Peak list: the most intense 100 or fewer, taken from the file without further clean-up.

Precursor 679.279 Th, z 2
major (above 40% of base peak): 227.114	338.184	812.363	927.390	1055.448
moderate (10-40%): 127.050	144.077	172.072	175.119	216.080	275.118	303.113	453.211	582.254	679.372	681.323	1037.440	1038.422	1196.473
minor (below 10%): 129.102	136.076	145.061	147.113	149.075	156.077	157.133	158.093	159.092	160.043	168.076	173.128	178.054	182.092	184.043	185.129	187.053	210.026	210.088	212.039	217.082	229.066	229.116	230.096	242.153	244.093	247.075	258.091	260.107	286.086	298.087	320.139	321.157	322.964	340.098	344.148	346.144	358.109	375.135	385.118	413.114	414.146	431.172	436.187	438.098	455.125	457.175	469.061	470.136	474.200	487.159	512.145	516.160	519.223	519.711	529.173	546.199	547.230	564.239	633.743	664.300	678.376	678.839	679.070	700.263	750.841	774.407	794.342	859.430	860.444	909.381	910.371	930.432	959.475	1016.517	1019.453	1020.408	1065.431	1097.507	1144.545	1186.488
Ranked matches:
* (cam)-NMQDMVEDYR, 85%
* something unlisted, 15%
Formula: C54H84N16O21S2
Calculated mass: 1356.5438 Da
Intensity explained: 68%
Organism: Homo sapiens
Observed mass: 1356.543 Da
Order not fixed by the main ion series: none
Explained peaks:
136.076,Y immonium
144.077,a(1)
158.093,y(1)-NH3
172.072,b(1)
175.119,y(1)
244.093,int QD
247.075,int DM
260.107,int MQ
275.118,a(2)
286.086,b(2)-NH3
303.113,b(2)
321.157,y(2)-NH3
338.184,y(2)
344.148,int VED
346.144,int DMV
375.135,int MQD
414.146,b(3)-NH3
431.172,b(3)
436.187,y(3)-NH3
453.211,y(3)
474.200,int QDMV
519.223,y(8)-H2O++
519.711,y(8)-NH3++
529.173,b(4)-NH3
546.199,b(4)
564.239,y(4)-H2O
582.254,y(4)
664.300,y(5)-NH3
681.323,y(5)
812.363,y(6)
909.381,y(7)-H2O
910.371,y(7)-NH3
927.390,y(7)
1037.440,y(8)-H2O
1038.422,y(8)-NH3
1055.448,y(8)
1186.488,y(9)

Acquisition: Sample organism: Mus musculus. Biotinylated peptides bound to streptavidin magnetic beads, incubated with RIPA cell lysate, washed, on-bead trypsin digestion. Peptides were generated by digestion with trypsin. Source instrument: Orbitrap Fusion Lumos. Processing: isotope clusters collapsed and converted to charge 1; other peaks left as measured.